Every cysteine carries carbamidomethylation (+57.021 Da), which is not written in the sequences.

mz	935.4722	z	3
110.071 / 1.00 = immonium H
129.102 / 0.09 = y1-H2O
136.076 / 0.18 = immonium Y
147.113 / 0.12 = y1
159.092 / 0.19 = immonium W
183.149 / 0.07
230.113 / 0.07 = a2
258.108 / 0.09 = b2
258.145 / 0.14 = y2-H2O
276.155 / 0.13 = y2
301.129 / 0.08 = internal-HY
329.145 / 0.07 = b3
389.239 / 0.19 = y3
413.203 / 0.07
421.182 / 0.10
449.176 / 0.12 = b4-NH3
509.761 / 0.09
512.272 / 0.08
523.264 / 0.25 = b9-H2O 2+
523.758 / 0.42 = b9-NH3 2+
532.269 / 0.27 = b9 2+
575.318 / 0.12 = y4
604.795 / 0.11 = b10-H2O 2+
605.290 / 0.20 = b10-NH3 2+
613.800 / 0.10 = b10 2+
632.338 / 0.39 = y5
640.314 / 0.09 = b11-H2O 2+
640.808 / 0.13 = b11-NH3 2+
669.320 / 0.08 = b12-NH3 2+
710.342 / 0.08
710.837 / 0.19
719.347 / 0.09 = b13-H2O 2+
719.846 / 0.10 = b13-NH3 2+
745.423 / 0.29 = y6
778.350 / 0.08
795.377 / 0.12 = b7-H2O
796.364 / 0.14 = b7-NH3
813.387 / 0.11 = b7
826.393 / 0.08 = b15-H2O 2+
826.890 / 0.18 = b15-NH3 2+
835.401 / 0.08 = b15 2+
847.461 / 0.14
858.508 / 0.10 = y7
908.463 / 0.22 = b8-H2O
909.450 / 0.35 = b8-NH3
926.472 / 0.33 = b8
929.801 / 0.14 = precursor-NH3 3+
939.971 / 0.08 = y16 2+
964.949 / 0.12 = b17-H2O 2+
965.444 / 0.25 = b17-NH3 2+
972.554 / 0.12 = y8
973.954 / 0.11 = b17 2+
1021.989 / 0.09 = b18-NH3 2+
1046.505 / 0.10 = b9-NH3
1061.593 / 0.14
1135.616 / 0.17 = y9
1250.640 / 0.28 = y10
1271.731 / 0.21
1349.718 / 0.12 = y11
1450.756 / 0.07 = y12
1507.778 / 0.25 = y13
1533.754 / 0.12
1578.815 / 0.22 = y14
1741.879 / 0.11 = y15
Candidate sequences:
1) QEAHFSLIHYAGTVDYNILGWLEK (0.99)
Mods: none; Molecular formula: C131H190N32O37; Calculated mass: 2803.3970 Da; Error: -0.8 ppm; Share of listed intensity explained: 87%; Bond coverage: 19 of 23; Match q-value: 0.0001; Protein: Myosin-6 (MYH6, P13533); Residues the ladder does not order: Q1-E2, H4-L7

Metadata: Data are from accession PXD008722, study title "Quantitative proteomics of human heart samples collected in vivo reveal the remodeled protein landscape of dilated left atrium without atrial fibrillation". Origin (species): Homo sapiens. Conditions of this sample: material: right atrium biopsy; clinical group: mitral valve regurgitation; fraction: 5. Digestion was done with trypsin. Measured on Q Exactive (HCD).